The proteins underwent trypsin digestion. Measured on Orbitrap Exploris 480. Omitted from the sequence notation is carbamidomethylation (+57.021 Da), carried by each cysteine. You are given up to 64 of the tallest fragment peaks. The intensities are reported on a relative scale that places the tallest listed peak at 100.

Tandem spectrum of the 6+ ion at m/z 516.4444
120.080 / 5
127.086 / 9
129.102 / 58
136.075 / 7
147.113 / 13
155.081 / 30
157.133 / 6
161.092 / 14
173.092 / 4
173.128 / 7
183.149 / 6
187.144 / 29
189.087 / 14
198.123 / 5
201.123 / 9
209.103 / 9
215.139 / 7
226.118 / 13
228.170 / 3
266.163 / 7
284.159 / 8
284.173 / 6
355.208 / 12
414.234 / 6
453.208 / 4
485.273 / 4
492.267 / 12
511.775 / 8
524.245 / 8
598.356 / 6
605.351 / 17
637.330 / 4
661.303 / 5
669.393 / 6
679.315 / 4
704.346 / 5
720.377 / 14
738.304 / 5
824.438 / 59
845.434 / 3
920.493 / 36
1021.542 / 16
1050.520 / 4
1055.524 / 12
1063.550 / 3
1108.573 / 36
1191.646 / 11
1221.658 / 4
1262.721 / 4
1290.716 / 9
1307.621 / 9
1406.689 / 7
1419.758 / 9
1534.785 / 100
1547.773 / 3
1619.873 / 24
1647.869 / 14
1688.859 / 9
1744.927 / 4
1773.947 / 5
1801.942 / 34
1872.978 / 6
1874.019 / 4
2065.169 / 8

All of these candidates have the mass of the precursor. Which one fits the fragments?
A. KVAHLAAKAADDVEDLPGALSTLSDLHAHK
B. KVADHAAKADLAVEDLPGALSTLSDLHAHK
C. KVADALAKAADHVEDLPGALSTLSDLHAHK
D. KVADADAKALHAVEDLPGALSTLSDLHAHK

Answer: C, KVADALAKAADHVEDLPGALSTLSDLHAHK.

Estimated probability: 99%
Peaks accounted for: int. PG-CO (127.086) | y1-H2O (129.102) | y1 (147.113) | int. PG (155.081) | int. ST-CO (161.092) | int. LS-CO (173.128) | int. TL-CO (187.144) | int. ST (189.087) | int. LS (201.123) | int. HA (209.103) | int. TL (215.139) | int. PGA (226.118) | b2 (228.170) | y2-H2O (266.163) | y2 (284.173) | y3 (355.208) | b4 (414.234) | int. SDLH (453.208) | b5 (485.273) | y4 (492.267) | b6 (598.356) | y5 (605.351) | b7 (669.393) | y6 (720.377) | b16++ (824.438) | y8 (920.493) | y9 (1021.542) | y10 (1108.573) | b12 (1191.646) | y11 (1221.658) | a13 (1262.721) | b13 (1290.716) | b14 (1419.758) | b15 (1534.785) | a16 (1619.873) | b16 (1647.869) | b17 (1744.927) | a18 (1773.947) | b18 (1801.942) | b19 (1872.978)